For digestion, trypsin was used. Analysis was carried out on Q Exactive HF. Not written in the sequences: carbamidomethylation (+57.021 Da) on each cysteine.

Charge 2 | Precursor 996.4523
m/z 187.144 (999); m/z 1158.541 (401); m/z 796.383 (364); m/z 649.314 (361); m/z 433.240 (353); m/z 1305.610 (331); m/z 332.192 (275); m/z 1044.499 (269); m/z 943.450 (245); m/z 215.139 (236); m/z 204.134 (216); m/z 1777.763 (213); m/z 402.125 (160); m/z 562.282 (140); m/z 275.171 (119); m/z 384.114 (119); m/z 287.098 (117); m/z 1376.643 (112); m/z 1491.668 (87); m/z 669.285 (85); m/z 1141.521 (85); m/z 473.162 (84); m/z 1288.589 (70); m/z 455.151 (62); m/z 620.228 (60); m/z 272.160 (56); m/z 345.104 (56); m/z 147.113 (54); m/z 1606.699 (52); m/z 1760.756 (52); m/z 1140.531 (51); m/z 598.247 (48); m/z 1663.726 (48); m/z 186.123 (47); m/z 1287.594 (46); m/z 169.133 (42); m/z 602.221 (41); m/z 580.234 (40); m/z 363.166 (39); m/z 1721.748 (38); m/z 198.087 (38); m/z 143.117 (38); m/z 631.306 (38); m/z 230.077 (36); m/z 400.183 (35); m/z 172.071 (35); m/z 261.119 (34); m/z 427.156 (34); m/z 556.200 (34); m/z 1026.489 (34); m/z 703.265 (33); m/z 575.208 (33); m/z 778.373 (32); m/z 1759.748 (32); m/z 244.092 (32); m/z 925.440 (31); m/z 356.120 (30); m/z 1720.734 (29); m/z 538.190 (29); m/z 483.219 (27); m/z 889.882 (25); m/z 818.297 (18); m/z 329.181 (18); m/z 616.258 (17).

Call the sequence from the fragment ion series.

Since the precursor at m/z 996.4523 has charge 2+, its neutral mass is 1990.890 Da.

From the C-terminus, the y series, with water plus one proton (19.018) as its origin:
y1 147.113: +128.095 = K
y2 204.134: +57.021 = G
y3 275.171: +71.037 = A
y4 332.192: +57.021 = G
y5 433.240: +101.048 = T
y6 562.282: +129.042 = E
y7 649.314: +87.032 = S
y8 796.383: +147.069 = F
y9 943.450: +147.067 = F
y10 1044.499: +101.049 = T
y11 1158.541: +114.042 = N
y12 1305.610: +147.069 = F
y13 1376.643: +71.033 = A
y14 1491.668: +115.025 = D
y15 1606.699: +115.031 = D
y16 1663.726: +57.027 = G
y17 1720.734: +57.008 = G
y18 1777.763: +57.029 = G
From the last y ion to the intact peptide (MH+): 214.13 = a gap (could be L/I + T, in either order)

b series read N-terminus first; origin at a proton (1.007):
b2 215.139: +214.132 = a gap (could be L/I + T, in either order)
b3 272.160: +57.021 = G
b4 329.181: +57.021 = G
b? 616.258: +287.077 = a gap (residues unknown)

Together the steps give {214.132}GGGDDAFNTFFSETGAGK, with each open stretch written as its mass.

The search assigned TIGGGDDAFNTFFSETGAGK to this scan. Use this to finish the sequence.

214.132 Da is TI, whose residues add up to 214.132.
The peptide's calculated mass is 1990.891 Da.

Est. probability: 99%
Ions assigned: 187.144 = a(2); 1158.541 = y(11); 796.383 = y(8); 649.314 = y(7); 433.240 = y(5); 1305.610 = y(12); 332.192 = y(4); 1044.499 = y(10); 943.450 = y(9); 215.139 = b(2); 204.134 = y(2); 1777.763 = y(18); 562.282 = y(6); 275.171 = y(3); 287.098 = internal-GGGD; 1376.643 = y(13); 1491.668 = y(14); 669.285 = b(8)-H2O; 1141.521 = y(11)-NH3; 1288.589 = y(12)-NH3; 272.160 = b(3); 345.104 = internal-GGDD; 147.113 = y(1); 1606.699 = y(15); 1760.756 = y(18)-H2O 13C; 1140.531 = y(11)-H2O; 598.247 = b(7)-H2O; 1663.726 = y(16); 186.123 = y(2)-H2O; 1287.594 = y(12)-H2O; 363.166 = internal-FNT; 1721.748 = y(17) 13C; 631.306 = y(7)-H2O; 230.077 = internal-GGD; 172.071 = internal-GGG; 1026.489 = y(10)-H2O; 778.373 = y(8)-H2O; 1759.748 = y(18)-H2O; 925.440 = y(9)-H2O; 1720.734 = y(17); 483.219 = b(6)-H2O; 329.181 = b(4); 616.258 = b(7)